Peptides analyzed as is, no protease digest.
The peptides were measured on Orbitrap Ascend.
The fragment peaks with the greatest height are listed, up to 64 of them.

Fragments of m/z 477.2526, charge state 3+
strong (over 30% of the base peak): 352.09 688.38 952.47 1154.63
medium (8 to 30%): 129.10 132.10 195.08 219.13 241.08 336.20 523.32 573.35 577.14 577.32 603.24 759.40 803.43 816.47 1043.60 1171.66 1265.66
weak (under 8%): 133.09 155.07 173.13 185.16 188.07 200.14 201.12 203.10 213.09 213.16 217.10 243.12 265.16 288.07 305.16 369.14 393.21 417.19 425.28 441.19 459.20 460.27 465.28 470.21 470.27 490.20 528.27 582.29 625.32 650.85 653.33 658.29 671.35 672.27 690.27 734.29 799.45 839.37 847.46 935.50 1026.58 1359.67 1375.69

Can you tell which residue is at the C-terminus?
It is tryptophan (W).

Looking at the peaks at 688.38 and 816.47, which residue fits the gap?
Between the peaks lies a gap of 128.09, matching lysine (K), for which the residue mass is 128.09.

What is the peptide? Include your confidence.
EEQNLKDLRVW (secure)

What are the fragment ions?
460.27 y3, 573.35 y4, 688.38 y5, 816.47 y6, 465.28 y7 2+, 1043.60 y8, 1171.66 y9, 650.85 y10 2+, 671.35 y5-NH3, 799.45 y6-NH3, 1026.58 y8-NH3, 1154.63 y9-NH3, 577.32 y9-H2O 2+, 241.08 b2-H2O, 369.14 b3-H2O, 952.47 b8-H2O